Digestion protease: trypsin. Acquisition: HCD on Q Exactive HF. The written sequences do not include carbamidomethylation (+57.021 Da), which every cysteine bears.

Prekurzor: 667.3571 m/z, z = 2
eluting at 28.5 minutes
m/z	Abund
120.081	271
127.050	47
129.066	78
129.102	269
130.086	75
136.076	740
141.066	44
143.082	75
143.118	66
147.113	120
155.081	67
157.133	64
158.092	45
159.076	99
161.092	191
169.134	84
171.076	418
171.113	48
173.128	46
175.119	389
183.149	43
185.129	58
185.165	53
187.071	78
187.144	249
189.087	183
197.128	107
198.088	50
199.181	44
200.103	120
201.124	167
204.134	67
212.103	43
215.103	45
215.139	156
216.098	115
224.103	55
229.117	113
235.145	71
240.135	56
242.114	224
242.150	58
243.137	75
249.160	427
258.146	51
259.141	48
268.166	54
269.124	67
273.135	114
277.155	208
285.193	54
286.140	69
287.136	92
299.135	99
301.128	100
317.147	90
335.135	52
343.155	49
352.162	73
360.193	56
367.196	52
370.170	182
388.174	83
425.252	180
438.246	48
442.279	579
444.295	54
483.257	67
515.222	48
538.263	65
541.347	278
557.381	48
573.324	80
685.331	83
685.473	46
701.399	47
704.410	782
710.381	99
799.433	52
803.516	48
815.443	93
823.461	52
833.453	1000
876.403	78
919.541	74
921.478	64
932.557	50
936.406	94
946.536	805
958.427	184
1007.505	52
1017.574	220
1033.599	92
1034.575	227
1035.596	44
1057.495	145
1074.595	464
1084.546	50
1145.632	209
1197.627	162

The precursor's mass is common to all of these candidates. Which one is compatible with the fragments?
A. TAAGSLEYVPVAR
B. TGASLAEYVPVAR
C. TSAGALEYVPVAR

C
The number of matched b and y ions is 6 for A, 8 for B and 12 for C.

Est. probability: 0.99
Peak labels: {"833.453": "y7", "946.536": "y8", "704.410": "y6", "136.076": "imm. Y", "442.279": "y4", "1074.595": "y10", "171.076": "b2-H2O", "175.119": "y1", "541.347": "y5", "242.114": "b3-H2O", "1017.574": "y9", "1145.632": "y11", "161.092": "a2", "189.087": "b2", "370.170": "b5-H2O", "425.252": "y4-NH3", "215.139": "internal LE-CO", "200.103": "internal AGA", "216.098": "internal SAG", "197.128": "internal VP", "299.135": "b4-H2O", "159.076": "internal SA", "815.443": "y7-H2O", "287.136": "internal SAGA", "317.147": "b4", "169.134": "internal VP-CO", "573.324": "y11++", "129.066": "internal AG", "243.137": "internal LE", "483.257": "b6-H2O", "143.118": "internal VA-CO", "157.133": "internal AL-CO", "242.150": "internal GAL", "185.129": "internal AL", "360.193": "internal YVP", "268.166": "internal PVA", "198.088": "internal SAG-H2O", "171.113": "internal VA", "158.092": "y1-NH3", "141.066": "internal SA-H2O"}